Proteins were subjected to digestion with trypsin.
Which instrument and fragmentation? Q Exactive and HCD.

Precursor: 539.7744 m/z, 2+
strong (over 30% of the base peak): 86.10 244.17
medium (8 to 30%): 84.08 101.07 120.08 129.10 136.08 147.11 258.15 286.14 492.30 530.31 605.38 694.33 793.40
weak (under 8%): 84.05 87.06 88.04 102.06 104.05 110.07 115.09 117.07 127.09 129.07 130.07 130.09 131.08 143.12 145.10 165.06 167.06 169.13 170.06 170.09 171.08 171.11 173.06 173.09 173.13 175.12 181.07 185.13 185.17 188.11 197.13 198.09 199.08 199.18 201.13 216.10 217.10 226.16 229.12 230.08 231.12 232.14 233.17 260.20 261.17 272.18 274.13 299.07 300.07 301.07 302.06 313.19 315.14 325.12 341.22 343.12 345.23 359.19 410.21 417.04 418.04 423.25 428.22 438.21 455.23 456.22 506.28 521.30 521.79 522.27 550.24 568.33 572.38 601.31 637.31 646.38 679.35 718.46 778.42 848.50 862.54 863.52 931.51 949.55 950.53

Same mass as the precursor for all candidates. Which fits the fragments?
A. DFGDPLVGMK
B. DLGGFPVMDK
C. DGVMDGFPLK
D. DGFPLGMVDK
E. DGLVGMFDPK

The answer is E. Match counts for b and y ions: 1 for A, 4 for B, 2 for C, 2 for D and 8 for E.

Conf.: very strong, 99%
Labelled peaks: 147.11: y1, 244.17: y2, 359.19: y3, 506.28: y4, 637.31: y5, 694.33: y6, 793.40: y7, 173.06: b2, 286.14: b3, 129.10: y1-H2O, 130.09: y1-NH3, 88.04: a1, 258.15: a3, 143.12: GL-CO internal, 171.11: GL internal, 84.08: K-NH3 immonium, 86.10: L/I immonium, 104.05: M immonium, 120.08: F immonium